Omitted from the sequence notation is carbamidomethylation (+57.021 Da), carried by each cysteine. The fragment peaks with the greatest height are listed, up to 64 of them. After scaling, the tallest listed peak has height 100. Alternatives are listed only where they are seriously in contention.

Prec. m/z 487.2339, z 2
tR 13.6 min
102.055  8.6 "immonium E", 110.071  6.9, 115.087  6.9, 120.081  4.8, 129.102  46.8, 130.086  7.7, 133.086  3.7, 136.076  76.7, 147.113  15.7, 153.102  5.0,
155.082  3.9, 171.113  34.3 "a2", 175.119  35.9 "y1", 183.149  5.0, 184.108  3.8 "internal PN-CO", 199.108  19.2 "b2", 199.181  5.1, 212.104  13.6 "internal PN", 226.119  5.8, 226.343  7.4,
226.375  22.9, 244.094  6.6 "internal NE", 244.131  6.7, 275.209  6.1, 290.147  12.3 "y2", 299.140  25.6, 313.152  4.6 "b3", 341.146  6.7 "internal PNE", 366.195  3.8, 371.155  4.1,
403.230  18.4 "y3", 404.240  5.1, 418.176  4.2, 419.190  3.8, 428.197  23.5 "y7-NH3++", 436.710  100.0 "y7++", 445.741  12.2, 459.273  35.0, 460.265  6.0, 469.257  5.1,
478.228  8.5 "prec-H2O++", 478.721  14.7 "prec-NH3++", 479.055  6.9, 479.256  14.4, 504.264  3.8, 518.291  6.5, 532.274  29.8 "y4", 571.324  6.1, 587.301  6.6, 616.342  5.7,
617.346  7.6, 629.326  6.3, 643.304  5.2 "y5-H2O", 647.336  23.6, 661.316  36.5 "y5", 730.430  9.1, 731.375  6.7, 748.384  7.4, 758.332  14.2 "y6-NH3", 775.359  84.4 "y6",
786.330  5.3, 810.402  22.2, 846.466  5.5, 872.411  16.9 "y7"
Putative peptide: TPNEEIDR [99%]
Chemical formula: C39H64N12O17
Theoretical neutral mass: 972.4512 Da
Error: +2.1 ppm
Matched intensity: 51%
Bonds covered: 7 of 7
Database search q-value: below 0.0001
Species: Homo sapiens

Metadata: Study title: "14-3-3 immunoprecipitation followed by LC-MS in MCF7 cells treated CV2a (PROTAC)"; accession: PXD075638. organism=Homo sapiens. The enzyme used for digestion was trypsin. Peptides were fragmented with HCD and the spectra were recorded on Orbitrap Exploris 480.